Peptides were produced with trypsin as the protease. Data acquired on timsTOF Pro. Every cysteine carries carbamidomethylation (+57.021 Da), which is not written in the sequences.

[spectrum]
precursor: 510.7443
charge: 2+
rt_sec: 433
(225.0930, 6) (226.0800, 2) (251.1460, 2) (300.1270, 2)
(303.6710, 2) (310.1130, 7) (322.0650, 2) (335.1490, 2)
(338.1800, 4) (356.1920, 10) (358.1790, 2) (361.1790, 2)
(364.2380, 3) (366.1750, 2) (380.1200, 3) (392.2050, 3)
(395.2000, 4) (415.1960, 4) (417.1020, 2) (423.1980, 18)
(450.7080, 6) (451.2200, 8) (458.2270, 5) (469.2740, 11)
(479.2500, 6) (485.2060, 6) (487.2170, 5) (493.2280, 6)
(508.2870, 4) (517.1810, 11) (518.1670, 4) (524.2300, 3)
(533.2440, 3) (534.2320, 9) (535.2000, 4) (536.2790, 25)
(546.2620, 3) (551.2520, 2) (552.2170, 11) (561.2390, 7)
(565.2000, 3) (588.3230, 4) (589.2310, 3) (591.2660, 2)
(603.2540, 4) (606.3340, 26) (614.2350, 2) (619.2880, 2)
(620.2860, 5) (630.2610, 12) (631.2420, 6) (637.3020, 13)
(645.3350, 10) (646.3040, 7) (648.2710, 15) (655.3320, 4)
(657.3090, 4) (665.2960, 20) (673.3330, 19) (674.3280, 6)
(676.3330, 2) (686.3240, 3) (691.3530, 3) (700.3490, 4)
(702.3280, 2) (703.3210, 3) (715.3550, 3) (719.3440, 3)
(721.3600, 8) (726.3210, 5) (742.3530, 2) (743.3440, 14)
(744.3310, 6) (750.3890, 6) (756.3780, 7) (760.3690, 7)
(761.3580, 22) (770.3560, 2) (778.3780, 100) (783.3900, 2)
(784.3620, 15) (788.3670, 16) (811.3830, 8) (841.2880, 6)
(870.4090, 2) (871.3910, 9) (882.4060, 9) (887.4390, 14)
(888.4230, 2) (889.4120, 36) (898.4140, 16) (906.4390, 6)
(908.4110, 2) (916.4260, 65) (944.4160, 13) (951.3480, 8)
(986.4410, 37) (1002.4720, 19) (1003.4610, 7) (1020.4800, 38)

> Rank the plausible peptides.
1. NQGDHLLHS, very high

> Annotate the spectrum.
y3 356.1920, y4 469.2740, y5 606.3340, y5²⁺ 303.6710, y6 721.3600, y6²⁺ 361.1790, y8 906.4390, b3 300.1270, b5 552.2170, b6 665.2960, b7 778.3780, b8²⁺ 458.2270, y3-H2O 338.1800, y5-H2O 588.3230, y8-H2O 888.4230, y8-NH3 889.4120, b2-NH3 226.0800, b6-NH3 648.2710, b7-H2O 760.3690, b7-NH3 761.3580, b8-NH3 898.4140, a6 637.3020, a7 750.3890, precursor 1020.4800, internal GDH 310.1130, internal DHL 366.1750, internal GDHL 423.1980